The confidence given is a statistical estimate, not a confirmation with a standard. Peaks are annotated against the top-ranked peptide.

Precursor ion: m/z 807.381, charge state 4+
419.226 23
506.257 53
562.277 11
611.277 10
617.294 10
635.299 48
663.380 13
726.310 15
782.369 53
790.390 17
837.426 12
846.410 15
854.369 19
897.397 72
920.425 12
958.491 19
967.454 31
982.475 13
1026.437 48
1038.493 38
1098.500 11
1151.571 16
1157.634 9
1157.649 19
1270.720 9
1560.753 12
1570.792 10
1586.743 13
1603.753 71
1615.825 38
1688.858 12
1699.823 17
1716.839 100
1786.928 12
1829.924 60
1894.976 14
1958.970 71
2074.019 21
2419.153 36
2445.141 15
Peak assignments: 419.226 y5; 506.257 y6; 617.294 y7-H2O; 635.299 y7; 782.369 y8; 846.410 b6; 897.397 y9; 1026.437 y10; 1603.753 b12; 1699.823 b13-NH3; 1716.839 b13; 1829.924 b14; 1894.976 b15-CH4SO; 1958.970 b15; 2445.141 b20
Candidate peptides:
* M(ox)RLEK(carb)EIETYHNLLEGGQEDFESSGAGK (confidence 30%)
* (carb)-M(ox)RLEKEIETYHNLLEGGQEDFESSGAGK (confidence 5%)
Same sequence; the site is what is uncertain.

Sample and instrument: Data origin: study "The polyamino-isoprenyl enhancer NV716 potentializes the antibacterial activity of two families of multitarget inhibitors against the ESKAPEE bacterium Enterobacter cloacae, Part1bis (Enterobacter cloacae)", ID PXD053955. Sample origin: Enterobacter cloacae. The sample: strain: ATCC 23355; material: cell lysate; extract: streptavidin enrichment of click-labelled proteins. Proteins were cut into peptides with trypsin. The measurements were made on Q Exactive Plus. Processing: isotope clusters collapsed and converted to charge 1; other peaks left as measured.